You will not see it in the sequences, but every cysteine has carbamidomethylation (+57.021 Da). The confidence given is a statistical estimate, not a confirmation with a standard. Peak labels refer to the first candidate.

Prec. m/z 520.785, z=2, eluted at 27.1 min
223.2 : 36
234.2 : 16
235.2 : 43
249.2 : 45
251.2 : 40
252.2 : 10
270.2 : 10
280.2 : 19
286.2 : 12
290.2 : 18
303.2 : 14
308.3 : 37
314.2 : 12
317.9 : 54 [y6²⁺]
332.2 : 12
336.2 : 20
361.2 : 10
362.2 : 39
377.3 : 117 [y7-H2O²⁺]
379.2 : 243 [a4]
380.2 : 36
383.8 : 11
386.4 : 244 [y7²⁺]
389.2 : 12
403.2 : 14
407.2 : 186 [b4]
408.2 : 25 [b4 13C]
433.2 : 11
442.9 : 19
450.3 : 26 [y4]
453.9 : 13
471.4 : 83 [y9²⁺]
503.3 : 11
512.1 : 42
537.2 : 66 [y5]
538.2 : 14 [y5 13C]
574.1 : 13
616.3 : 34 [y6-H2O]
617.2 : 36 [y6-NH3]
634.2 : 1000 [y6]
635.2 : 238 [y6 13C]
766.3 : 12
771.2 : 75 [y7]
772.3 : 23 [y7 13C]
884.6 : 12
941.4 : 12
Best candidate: VGLHPSFAGR, probability 0.99
PTMs: none
Elemental formula: C47H73N15O12
Explained intensity: 80%
Bond coverage: 5 of 9
Protein: Oligopeptide transport ATP-binding protein AppF (appF, P42065)
Protein positions: 147-156
Taxon: Bacillus subtilis
Neutral mass: 1039.555 Da
Order not fixed by the main ion series: G2-L3, F7-R10

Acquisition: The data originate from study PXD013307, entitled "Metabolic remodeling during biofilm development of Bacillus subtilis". The sample was obtained from Bacillus subtilis subsp. subtilis NCIB 3610 = ATCC 6051 = DSM 10. Proteins were proteolysed with trypsin. Fragmented by HCD. Fragment masses are of low resolution, good to about 0.5 m/z.